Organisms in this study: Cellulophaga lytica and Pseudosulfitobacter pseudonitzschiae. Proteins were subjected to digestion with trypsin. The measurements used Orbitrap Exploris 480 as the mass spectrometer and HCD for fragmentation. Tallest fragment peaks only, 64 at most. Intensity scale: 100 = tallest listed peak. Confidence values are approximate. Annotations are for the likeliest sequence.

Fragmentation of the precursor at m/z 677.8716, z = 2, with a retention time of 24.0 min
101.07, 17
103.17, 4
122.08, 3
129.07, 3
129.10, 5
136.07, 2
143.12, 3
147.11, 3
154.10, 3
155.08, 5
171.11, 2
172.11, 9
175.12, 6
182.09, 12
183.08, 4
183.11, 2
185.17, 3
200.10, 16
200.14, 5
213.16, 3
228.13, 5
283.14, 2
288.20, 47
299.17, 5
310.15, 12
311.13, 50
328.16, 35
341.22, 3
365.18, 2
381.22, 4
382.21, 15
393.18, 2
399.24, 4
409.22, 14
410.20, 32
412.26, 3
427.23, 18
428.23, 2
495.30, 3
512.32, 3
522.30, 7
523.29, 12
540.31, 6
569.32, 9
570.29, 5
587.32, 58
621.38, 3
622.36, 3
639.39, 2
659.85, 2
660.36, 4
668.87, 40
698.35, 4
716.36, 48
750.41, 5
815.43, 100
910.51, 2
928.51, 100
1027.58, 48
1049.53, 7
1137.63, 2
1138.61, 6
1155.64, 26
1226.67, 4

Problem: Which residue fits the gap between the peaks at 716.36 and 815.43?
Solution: The gap equals 99.07 and corresponds to valine (V), which has a residue mass of 99.07.

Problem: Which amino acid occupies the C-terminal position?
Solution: R = arginine.

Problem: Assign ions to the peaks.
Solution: y8 at 928.51, y7 at 815.43, y5 at 587.32, b3-NH3 at 311.13, y6 at 716.36, y9 at 1027.58, y2 at 288.20, prec-H2O++ at 668.87, b3 at 328.16, b4-NH3 at 410.20, y10 at 1155.64, b4 at 427.23, a1 at 101.07, b2 at 200.10, b4-H2O at 409.22, b2-H2O at 182.09, b3-H2O at 310.15, b5-NH3 at 523.29, a2 at 172.11, y10-H2O++ at 569.32, b10-H2O at 1049.53, b5-H2O at 522.30, y1 at 175.12, b5 at 540.31, y10-NH3 at 1138.61, b7-H2O at 750.41, internal QV-CO at 200.14, internal QV at 228.13, internal AQV at 299.17, y5-NH3 at 570.29, a4 at 399.24, b2-NH3 at 183.08, y11 at 1226.67, y6-H2O at 698.35, b6-H2O at 621.38, internal QVI at 341.22, internal VI at 213.16, internal AQVI at 412.26, internal VI-CO at 185.17, a5 at 512.32, b6-NH3 at 622.36, b6 at 639.39, y10-H2O at 1137.63, y8-H2O at 910.51

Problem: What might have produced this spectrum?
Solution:
1. QAQVIVEPSDIR | confident

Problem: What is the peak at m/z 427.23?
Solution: Peak m/z 427.23 -> b4: the first 4 residues (QAQV), charge 1+.